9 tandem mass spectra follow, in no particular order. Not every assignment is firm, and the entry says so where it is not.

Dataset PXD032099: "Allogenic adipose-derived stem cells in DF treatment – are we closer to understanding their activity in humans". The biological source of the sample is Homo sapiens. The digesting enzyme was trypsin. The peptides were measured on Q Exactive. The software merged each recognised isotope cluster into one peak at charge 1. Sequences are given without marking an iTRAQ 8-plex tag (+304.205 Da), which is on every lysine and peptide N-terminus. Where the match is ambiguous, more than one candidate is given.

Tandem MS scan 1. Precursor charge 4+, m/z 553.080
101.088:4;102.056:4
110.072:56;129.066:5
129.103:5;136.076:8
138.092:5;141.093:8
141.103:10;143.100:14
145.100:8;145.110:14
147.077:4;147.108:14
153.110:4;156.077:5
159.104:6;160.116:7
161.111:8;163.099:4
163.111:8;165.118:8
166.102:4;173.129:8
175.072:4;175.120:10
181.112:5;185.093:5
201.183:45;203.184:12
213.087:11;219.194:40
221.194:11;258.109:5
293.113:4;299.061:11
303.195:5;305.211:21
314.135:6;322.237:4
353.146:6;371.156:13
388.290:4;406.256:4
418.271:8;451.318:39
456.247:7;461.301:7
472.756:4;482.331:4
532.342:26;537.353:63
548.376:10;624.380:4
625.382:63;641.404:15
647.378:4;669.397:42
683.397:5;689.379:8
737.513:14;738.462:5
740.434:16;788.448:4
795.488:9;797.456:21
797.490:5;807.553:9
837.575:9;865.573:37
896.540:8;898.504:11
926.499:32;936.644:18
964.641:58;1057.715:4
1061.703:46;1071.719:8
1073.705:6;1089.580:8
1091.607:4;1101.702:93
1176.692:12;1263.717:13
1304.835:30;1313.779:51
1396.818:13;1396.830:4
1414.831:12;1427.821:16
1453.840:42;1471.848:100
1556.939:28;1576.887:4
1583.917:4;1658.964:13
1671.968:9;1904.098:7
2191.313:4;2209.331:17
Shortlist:
  KQVHPDTGISSK [99%]
Monoisotopic mass: 2208.2994 Da | Bond coverage: 10 of 11 | Neutral mass: 2208.291 Da | Specificity: one end was not made by the enzyme
Fragment ions:
110.072: imm H
147.077: int SS-CO
175.072: int SS
185.093: int PD-CO
213.087: int PD
305.211: whole tag
314.135: int PDT
371.156: int PDTG
451.318: y1
625.382: y3
737.513: b1
738.462: y4
795.488: y5
837.575: a2
865.573: b2
896.540: y6
936.644: a3
964.641: b3
1073.705: a4
1101.702: b4
1313.779: b6
1396.818: b7-H2O
1414.831: b7
1453.840: b8-H2O
1471.848: b8
1671.968: b10

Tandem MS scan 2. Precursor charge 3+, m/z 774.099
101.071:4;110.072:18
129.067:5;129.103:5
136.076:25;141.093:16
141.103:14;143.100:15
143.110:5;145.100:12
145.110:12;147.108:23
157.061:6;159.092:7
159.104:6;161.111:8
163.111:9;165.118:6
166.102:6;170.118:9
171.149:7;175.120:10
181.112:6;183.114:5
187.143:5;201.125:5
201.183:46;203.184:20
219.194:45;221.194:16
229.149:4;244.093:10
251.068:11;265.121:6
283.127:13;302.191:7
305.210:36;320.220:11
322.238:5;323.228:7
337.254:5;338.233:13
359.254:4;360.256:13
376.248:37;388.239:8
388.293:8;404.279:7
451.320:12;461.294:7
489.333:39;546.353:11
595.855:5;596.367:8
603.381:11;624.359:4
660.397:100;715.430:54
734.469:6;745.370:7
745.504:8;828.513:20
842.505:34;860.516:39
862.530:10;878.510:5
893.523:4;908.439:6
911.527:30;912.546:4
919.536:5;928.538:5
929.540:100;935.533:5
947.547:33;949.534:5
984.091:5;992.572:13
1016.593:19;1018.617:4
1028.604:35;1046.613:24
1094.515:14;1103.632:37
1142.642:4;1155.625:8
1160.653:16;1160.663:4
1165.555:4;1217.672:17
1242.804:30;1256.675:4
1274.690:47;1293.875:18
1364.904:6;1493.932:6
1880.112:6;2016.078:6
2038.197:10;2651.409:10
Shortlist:
  AIGGGLSSVGGGSSTIKYT [99%]
Monoisotopic mass: 2319.2895 Da | Bond coverage: 15 of 18 | Neutral mass: 2319.275 Da | Specificity: one end was not made by the enzyme
Fragment ions:
136.076: imm Y
265.121: y2-H2O
283.127: y2
305.210: whole tag
376.248: b1
489.333: b2
546.353: b3
596.367: int KY
603.381: b4
660.397: b5
715.430: y3
734.469: int STIK
828.513: y4
842.505: b7-H2O
860.516: b7
912.546: y5-NH3
929.540: b8-H2O
947.547: b8
1016.593: y6
1018.617: a9
1028.604: b9-H2O
1046.613: b9
1103.632: b10
1142.642: b11-H2O
1160.653: b11
1217.672: b12
1256.675: y10-H2O
1274.690: y10
2038.197: b17

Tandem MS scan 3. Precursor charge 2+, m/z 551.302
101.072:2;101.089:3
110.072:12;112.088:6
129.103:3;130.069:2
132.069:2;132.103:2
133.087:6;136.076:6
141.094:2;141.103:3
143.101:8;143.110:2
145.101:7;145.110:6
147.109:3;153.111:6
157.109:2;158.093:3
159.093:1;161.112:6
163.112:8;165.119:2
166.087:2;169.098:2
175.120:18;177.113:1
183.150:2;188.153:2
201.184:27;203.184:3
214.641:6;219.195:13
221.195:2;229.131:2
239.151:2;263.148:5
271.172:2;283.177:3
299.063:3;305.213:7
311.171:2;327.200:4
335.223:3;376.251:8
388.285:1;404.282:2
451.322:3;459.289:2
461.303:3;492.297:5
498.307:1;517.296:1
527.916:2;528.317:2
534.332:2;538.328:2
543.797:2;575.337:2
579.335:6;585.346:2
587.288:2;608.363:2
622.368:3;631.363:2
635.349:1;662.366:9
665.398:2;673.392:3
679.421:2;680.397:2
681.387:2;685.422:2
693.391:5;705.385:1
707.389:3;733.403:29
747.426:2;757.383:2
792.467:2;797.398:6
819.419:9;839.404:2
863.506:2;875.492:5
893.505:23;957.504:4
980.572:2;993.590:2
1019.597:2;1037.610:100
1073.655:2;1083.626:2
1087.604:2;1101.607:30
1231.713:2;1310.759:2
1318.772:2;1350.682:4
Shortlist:
  AM(ox)SFVAR [80%]
Neutral mass: 1100.589 Da
Fragment ions:
112.088: imm R-NH3
157.109: y1-H2O
158.093: y1-NH3
175.120: y1
229.131: y2-NH3
305.213: whole tag
376.251: b1
459.289: b2-CH4SO
492.297: y4
579.335: y5
662.366: y6-CH4SO
693.391: b4-CH4SO
757.383: b4
1101.607: precursor

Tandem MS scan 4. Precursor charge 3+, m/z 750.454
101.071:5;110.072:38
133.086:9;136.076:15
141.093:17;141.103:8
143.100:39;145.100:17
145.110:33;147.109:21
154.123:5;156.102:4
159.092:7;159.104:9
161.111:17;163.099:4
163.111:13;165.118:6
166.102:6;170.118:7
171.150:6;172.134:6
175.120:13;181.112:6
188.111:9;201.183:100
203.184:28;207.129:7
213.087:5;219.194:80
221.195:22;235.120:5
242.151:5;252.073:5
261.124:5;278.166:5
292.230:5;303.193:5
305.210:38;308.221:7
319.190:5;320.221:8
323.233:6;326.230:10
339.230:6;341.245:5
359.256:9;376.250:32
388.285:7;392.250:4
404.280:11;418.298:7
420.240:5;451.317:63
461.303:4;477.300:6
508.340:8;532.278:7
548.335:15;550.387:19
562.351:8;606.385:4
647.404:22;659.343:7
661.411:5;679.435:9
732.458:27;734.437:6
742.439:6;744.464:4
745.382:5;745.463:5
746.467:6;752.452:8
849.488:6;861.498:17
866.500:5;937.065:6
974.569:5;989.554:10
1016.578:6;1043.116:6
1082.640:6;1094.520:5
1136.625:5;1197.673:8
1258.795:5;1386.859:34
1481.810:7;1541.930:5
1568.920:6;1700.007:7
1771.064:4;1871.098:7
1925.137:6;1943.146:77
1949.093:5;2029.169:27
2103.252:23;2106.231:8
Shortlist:
  ATAVVDGAFKEVK via the M+2 peak [99%]
Monoisotopic mass: 2246.3402 Da | Bond coverage: 11 of 12 | Protein match: Peroxiredoxin-2 (PRDX2, P32119) | Protein positions: 17-29 | Neutral mass: 2248.340 Da (M+2 peak)
Fragment ions:
305.210: whole tag
376.250: b1
451.317: y1
477.300: b2
548.335: b3
550.387: y2
647.404: b4
661.411: y3-H2O
679.435: y3
742.439: y8-H2O++
746.467: b5
849.488: b11++
861.498: b6
989.554: b8
1136.625: b9
1258.795: y5
1386.859: y7
1568.920: b10
1700.007: y10
1771.064: y11

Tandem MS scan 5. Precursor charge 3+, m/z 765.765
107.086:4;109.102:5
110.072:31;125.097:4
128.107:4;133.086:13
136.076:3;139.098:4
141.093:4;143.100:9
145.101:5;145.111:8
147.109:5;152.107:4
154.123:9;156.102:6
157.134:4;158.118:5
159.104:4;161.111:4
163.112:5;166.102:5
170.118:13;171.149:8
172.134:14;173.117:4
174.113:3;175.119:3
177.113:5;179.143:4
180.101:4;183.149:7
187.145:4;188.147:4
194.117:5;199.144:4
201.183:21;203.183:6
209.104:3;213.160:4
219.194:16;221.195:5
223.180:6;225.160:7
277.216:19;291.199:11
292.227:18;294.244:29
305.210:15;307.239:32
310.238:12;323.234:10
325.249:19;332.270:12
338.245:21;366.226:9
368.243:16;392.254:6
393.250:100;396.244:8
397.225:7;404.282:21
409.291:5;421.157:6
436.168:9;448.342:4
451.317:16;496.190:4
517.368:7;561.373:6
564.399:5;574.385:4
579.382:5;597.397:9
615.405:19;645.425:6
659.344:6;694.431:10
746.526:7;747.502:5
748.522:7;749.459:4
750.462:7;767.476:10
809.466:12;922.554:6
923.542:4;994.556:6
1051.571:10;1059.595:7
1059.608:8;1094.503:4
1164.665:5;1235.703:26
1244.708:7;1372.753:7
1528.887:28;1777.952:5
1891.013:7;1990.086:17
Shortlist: unidentified
Neutral mass: 2294.273 Da

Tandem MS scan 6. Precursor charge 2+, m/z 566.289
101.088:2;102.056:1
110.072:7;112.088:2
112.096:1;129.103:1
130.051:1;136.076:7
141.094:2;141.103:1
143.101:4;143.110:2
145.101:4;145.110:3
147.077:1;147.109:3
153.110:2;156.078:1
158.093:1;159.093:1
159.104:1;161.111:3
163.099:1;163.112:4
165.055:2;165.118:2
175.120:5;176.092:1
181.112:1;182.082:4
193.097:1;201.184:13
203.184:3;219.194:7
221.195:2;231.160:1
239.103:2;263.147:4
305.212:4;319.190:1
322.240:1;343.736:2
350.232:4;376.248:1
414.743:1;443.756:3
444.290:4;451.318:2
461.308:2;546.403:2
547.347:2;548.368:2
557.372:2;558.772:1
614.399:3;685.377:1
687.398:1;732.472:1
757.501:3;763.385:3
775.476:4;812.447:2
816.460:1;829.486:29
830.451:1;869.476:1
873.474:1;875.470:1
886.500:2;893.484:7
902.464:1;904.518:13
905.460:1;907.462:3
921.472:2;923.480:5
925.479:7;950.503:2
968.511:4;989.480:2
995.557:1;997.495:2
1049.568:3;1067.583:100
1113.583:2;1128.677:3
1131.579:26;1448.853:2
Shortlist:
  RLGM(ox)DGY [45%]
Neutral mass: 1130.563 Da
Fragment ions:
112.088: imm R-NH3
136.076: imm Y
182.082: y1
239.103: y2
305.212: whole tag
546.403: a2
557.372: b2-NH3
614.399: b3-NH3
829.486: b5-CH4SO
875.470: b5-H2O
893.484: b5
950.503: b6
1131.579: precursor

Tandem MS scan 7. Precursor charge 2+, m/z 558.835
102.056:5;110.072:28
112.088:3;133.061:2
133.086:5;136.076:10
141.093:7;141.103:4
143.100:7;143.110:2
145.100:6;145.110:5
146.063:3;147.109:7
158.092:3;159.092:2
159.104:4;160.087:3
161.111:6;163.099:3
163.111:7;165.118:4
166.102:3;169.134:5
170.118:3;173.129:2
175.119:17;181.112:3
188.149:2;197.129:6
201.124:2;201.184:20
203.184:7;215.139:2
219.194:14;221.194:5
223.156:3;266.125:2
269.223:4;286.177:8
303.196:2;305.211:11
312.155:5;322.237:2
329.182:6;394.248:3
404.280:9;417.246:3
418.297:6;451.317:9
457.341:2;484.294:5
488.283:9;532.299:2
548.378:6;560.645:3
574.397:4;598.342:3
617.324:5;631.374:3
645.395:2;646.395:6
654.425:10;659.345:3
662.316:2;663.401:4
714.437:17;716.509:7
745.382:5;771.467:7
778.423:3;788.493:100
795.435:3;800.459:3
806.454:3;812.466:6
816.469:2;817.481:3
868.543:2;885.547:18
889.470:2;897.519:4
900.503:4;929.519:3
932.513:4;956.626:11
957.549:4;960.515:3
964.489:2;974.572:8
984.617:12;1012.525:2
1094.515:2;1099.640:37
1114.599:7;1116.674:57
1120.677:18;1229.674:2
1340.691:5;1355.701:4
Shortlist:
  LRVDPVN [85%]
Monoisotopic mass: 1115.6606 Da | Bond coverage: 5 of 6 | Neutral mass: 1115.655 Da | Specificity: one end was not made by the enzyme
Fragment ions:
112.088: imm R-NH3
133.061: y1
305.211: whole tag
312.155: y3-NH3
329.182: y3
418.297: b1
484.294: b6-NH3++
574.397: b2
771.467: b4-NH3
788.493: b4
885.547: b5
956.626: a6
984.617: b6
1116.674: precursor

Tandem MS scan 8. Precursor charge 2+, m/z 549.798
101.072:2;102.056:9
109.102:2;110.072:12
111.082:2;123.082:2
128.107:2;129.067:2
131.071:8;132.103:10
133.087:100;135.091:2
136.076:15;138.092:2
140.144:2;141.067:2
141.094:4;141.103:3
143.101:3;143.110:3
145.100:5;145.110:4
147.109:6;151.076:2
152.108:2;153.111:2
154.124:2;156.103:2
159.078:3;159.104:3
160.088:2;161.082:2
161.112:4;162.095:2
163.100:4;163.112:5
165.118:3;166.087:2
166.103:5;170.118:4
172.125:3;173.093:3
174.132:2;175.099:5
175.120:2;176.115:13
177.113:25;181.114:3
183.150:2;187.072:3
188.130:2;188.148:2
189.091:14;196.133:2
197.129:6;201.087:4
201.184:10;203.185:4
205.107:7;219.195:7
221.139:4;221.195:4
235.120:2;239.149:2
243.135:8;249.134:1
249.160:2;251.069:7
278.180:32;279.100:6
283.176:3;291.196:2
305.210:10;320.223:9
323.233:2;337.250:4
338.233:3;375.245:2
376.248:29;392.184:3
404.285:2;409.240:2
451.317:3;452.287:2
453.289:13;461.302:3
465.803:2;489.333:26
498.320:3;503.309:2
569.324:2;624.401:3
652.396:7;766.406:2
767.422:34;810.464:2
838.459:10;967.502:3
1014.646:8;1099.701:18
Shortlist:
  ALYDAEL [98%]
Monoisotopic mass: 1097.5911 Da | Bond coverage: 6 of 6 | Neutral mass: 1097.581 Da | Specificity: one end was not made by the enzyme
Fragment ions:
102.056: imm E
132.103: y1
136.076: imm Y
243.135: y2-H2O
305.210: whole tag
376.248: b1
392.184: int LYD
489.333: b2
624.401: a3
652.396: b3
767.422: b4
810.464: a5
838.459: b5
967.502: b6

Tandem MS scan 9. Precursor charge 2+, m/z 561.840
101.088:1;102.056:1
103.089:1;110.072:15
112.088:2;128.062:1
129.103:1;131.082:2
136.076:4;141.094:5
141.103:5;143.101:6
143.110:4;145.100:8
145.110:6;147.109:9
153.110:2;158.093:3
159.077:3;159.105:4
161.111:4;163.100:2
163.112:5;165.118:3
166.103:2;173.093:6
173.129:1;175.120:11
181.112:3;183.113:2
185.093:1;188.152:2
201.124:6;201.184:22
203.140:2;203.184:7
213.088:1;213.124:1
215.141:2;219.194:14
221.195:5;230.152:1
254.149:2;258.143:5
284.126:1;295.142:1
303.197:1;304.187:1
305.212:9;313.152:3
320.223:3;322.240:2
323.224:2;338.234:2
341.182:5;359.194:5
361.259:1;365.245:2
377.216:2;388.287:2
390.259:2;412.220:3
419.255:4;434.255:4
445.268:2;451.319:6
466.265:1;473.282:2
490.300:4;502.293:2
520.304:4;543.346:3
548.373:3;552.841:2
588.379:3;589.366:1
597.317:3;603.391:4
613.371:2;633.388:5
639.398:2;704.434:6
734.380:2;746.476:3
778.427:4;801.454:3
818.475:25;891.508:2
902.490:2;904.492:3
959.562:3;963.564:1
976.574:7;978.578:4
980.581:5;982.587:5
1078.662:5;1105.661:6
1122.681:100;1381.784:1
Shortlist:
  NTILTTR [40%]
Neutral mass: 1121.665 Da
Fragment ions:
112.088: imm R-NH3
158.093: y1-NH3
175.120: y1
305.212: whole tag
377.216: y3
419.255: b1
490.300: y4
502.293: b2-H2O
520.304: b2
552.841: precursor-H2O++
603.391: y5
633.388: b3
704.434: y6
746.476: b4
1122.681: precursor